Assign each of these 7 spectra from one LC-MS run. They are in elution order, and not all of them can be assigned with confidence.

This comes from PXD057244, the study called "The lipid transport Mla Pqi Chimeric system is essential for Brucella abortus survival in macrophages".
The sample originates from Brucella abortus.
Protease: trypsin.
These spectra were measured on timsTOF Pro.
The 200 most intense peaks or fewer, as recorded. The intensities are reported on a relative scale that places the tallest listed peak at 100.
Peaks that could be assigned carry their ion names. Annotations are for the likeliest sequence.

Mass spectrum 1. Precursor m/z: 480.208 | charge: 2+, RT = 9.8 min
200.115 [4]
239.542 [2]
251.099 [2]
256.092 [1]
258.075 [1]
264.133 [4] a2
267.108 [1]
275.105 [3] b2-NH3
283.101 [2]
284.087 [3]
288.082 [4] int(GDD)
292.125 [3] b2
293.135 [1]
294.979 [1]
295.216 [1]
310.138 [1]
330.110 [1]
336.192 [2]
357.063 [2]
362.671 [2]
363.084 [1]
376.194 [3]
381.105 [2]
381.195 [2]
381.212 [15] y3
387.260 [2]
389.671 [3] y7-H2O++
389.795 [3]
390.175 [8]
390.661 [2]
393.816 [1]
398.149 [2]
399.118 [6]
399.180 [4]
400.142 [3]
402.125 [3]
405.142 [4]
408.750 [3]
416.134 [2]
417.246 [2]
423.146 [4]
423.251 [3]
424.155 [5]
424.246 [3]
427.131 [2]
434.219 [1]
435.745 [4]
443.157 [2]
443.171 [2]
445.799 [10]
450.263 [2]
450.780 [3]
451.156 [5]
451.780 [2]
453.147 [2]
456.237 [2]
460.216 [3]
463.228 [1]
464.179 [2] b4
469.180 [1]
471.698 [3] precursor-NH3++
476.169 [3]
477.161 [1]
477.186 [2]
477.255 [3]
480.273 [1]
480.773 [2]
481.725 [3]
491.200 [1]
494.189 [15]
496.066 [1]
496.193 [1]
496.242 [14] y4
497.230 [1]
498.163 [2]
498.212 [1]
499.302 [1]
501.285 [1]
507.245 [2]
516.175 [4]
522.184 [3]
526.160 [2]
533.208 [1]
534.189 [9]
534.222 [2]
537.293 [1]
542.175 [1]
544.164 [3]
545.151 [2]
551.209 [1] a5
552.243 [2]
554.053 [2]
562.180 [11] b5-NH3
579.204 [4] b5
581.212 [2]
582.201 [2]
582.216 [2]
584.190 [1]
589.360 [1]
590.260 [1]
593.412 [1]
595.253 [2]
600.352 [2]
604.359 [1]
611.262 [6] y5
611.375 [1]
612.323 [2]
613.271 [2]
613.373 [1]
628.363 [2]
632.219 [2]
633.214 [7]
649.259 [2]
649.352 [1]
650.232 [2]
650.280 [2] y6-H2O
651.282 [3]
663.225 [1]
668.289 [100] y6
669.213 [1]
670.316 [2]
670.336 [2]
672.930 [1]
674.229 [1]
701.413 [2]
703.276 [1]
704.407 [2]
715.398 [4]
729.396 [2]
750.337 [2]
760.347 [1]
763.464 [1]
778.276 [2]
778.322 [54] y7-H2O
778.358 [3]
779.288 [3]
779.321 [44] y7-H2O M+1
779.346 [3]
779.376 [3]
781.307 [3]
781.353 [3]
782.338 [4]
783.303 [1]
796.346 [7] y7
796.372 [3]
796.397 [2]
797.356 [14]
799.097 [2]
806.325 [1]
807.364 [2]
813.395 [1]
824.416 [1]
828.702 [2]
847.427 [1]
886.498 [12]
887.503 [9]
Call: YQGDDYAK (very high, 99%)

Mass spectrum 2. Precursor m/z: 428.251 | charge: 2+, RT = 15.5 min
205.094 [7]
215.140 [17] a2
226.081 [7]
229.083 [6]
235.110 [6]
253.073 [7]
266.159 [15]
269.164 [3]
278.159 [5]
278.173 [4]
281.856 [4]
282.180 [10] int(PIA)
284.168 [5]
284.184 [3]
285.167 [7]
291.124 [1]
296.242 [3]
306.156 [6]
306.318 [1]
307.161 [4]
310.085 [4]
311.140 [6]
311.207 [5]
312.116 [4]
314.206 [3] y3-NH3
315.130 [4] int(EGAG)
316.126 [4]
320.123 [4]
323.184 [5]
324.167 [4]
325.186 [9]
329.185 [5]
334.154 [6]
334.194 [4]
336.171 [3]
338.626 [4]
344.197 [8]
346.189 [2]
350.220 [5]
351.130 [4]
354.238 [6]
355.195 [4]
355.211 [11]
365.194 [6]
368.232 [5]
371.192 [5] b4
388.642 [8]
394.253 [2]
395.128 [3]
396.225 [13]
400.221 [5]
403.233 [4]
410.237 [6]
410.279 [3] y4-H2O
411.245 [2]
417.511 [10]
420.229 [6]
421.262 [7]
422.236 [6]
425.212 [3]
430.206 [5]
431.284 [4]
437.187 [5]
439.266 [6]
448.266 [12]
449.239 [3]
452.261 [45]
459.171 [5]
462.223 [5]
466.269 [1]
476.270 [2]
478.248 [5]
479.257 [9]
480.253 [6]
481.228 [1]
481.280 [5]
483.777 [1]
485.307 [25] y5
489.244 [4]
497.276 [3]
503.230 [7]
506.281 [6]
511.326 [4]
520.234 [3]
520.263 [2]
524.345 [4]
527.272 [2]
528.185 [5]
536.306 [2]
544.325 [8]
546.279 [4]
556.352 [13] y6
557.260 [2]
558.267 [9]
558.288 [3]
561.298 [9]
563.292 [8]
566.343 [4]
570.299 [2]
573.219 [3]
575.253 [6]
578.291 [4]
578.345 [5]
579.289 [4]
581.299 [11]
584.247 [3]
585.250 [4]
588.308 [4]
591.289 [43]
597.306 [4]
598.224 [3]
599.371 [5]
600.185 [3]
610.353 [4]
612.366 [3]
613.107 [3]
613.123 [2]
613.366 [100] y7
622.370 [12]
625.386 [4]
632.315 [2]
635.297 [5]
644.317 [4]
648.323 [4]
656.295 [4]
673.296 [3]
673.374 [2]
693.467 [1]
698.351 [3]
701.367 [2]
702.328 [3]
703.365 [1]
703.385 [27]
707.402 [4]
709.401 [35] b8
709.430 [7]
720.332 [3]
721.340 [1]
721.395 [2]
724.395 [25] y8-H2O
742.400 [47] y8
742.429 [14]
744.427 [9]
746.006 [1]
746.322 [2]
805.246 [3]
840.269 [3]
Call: LEGAGPIAK (very high, 98%)

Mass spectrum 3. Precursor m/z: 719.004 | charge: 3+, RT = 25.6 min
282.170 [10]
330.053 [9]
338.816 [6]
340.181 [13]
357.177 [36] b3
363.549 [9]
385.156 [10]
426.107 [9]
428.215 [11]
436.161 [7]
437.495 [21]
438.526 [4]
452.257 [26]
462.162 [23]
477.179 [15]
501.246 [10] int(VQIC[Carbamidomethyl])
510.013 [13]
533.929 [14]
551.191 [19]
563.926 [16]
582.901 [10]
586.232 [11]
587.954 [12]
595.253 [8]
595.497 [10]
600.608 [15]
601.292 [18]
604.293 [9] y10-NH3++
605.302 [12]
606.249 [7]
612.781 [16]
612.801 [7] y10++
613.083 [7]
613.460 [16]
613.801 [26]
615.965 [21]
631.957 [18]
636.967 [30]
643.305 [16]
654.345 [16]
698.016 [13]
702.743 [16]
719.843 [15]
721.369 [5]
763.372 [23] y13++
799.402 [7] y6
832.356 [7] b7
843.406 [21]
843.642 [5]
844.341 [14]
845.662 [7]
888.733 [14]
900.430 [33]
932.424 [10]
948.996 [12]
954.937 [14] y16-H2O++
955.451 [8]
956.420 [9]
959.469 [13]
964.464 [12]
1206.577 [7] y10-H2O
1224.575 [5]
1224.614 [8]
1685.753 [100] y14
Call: EVQIC[Carbamidomethyl]SDVPAEQM[Oxidation]DYVKK (high, 90%)

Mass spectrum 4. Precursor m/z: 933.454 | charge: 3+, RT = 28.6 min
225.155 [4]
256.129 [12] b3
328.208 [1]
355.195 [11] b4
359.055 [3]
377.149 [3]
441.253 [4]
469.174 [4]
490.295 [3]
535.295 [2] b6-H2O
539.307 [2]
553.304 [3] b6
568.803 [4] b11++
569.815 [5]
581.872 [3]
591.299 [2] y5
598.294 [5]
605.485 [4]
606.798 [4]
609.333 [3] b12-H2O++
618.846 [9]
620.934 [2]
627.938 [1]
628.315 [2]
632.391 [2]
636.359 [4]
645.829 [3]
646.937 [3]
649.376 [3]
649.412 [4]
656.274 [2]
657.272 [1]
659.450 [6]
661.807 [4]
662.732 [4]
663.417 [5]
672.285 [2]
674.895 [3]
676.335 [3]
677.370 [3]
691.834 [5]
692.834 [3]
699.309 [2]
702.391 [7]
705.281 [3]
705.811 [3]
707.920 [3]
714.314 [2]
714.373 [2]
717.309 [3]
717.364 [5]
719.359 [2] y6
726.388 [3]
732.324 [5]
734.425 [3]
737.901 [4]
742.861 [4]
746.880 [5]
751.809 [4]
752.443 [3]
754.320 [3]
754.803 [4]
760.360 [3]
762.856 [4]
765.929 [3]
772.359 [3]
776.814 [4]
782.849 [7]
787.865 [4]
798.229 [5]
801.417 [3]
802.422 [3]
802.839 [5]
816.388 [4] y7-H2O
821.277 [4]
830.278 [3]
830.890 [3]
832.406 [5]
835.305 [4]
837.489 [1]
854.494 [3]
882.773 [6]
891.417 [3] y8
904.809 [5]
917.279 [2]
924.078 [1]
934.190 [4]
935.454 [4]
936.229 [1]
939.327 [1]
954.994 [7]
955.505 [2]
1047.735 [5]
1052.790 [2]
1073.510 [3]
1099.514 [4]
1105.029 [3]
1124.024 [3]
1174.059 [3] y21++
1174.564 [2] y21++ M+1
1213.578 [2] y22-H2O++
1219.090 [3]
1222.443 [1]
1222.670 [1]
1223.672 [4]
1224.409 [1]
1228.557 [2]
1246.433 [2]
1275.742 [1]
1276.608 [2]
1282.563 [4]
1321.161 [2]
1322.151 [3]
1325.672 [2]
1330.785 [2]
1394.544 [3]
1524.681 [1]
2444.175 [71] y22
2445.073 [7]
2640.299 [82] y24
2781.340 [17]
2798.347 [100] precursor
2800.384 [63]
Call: SAPVPTTRPQTVPNAENFGDQEVDTK (high, 90%)

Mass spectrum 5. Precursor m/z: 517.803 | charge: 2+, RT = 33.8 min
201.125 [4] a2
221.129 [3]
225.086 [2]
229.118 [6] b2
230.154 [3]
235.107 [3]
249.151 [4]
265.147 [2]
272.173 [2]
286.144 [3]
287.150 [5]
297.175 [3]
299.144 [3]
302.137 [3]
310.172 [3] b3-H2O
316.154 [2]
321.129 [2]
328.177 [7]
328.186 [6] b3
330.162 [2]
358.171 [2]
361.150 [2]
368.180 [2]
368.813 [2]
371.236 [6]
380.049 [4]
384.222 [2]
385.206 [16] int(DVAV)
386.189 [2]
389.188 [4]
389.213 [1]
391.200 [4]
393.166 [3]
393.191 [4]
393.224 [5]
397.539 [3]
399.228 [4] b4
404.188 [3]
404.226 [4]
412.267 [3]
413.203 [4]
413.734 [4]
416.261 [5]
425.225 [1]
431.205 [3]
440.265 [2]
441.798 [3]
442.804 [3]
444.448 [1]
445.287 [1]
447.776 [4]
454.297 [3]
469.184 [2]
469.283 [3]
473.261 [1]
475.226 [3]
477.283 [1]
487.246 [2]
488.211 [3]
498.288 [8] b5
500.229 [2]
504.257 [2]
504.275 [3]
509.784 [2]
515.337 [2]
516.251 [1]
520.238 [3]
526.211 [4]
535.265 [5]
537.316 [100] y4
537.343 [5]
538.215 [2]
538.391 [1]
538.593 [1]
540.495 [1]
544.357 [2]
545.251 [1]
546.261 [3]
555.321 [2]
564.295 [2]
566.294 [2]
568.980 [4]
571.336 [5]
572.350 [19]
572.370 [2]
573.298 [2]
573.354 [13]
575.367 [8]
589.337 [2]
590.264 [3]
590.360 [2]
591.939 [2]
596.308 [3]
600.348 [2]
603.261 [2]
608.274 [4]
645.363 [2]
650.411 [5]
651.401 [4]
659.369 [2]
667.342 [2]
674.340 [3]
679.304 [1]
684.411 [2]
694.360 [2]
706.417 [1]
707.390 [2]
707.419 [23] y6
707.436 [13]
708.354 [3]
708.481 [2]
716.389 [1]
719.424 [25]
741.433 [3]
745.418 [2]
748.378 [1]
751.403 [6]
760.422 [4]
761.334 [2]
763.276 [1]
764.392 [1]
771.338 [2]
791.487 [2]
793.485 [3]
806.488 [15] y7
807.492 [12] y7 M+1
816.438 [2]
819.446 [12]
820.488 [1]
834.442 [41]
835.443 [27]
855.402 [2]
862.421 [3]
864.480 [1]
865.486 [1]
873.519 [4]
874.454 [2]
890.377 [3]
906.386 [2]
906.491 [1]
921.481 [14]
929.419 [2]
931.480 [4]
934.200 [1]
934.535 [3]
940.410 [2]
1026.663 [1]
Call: LDVAVYRAK (very low, 35%); alternatively LDAVVYRAK (very low, 35%); alternatively anything else (very low, 30%)
Likely co-fragmented peptide: LSDFGVQLR (2+, m/z 517.79): 416.261: y3 | 520.238: b5 | 572.350: y5 | 719.424: y6 | 834.442: y7 | 921.481: y8

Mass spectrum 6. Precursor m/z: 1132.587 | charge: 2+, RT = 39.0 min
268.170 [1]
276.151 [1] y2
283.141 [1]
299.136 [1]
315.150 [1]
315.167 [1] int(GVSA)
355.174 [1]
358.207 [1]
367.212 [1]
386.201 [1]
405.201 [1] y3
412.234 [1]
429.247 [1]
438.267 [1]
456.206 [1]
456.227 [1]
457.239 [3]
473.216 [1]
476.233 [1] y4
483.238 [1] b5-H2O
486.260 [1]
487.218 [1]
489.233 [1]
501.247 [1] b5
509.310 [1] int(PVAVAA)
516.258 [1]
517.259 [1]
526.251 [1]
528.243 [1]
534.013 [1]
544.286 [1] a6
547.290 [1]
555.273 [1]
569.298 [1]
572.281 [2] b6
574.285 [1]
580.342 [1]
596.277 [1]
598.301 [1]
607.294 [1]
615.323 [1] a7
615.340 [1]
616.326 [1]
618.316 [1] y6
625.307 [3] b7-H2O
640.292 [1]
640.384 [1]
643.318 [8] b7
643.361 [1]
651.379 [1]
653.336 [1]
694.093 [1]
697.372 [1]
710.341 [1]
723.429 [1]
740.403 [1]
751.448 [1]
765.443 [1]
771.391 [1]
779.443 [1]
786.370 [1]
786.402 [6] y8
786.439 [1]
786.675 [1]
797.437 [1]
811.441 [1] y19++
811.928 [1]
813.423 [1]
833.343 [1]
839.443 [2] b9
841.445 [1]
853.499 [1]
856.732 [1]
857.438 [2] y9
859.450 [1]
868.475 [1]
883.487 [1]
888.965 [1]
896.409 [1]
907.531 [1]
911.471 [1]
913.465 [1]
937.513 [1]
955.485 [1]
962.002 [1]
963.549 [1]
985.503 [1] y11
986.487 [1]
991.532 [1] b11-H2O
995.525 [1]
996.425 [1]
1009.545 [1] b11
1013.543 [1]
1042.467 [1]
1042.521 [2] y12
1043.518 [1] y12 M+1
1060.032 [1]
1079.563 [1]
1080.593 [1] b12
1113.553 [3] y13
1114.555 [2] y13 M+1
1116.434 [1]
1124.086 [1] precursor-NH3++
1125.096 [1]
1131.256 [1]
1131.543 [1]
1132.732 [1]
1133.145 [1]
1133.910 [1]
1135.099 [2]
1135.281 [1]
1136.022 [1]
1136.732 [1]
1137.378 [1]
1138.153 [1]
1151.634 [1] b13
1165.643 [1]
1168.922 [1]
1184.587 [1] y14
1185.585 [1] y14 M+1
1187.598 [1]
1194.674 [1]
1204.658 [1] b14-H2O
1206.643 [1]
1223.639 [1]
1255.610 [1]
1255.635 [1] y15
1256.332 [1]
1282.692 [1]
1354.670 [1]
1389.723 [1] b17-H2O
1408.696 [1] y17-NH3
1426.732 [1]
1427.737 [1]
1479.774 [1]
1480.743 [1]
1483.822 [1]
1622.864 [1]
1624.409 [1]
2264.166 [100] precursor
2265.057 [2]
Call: WGVSAAAPVAVAAAGGAAPAAAAEEK (high, 90%)

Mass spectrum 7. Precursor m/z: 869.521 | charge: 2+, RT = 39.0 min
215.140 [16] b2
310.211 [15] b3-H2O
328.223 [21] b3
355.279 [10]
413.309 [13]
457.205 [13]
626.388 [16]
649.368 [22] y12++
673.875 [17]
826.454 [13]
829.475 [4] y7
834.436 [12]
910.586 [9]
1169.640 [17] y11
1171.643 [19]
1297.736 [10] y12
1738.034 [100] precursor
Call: TIILKPGSVPLETLEK (high, 90%)